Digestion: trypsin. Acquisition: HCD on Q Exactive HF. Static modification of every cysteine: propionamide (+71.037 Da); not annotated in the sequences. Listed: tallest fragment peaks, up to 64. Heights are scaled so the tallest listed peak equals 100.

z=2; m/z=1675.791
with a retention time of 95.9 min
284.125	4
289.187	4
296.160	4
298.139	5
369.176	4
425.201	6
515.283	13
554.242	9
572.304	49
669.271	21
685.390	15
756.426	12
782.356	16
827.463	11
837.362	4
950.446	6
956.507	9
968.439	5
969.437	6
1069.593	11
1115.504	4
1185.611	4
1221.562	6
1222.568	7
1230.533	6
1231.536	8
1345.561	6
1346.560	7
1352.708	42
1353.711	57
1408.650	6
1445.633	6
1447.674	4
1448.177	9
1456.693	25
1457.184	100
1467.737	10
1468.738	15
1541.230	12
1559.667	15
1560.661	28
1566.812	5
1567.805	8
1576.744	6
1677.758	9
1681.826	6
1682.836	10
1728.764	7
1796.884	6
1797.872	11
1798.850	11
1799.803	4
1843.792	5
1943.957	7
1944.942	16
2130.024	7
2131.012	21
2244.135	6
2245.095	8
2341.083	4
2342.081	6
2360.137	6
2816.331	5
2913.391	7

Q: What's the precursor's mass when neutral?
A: The neutral mass is 3349.567 Da, from (m/z − 1.00728) × 2.

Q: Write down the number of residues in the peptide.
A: Length: 32 residues.

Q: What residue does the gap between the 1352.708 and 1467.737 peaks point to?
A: The difference is 115.029, which corresponds to aspartate (D), residue mass 115.027.

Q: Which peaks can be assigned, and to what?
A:
284.125,internal DPA
289.187,y3
296.160,internal PPT
298.139,internal PEA
369.176,b4
425.201,internal PPTE
515.283,y5
572.304,y6
669.271,internal PPTEED
685.390,y7
756.426,y8
827.463,y9
956.507,y10
1069.593,y11
1221.562,b12
1222.568,b12 isotope
1352.708,y14
1353.711,y14 isotope
1447.674,y27-NH3++
1448.177,y27-NH3++ isotope
1467.737,y15
1468.738,y15 isotope
1566.812,y16
1567.805,y16 isotope
1681.826,y17
1682.836,y17 isotope
2130.024,y20
2341.083,y22-NH3
2342.081,y22-NH3 isotope

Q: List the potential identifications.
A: EAAPAPPTEEDIWFDDVDPADIEAAIGPEAAK
Match confidence: 99%
Alternative assignments: n/a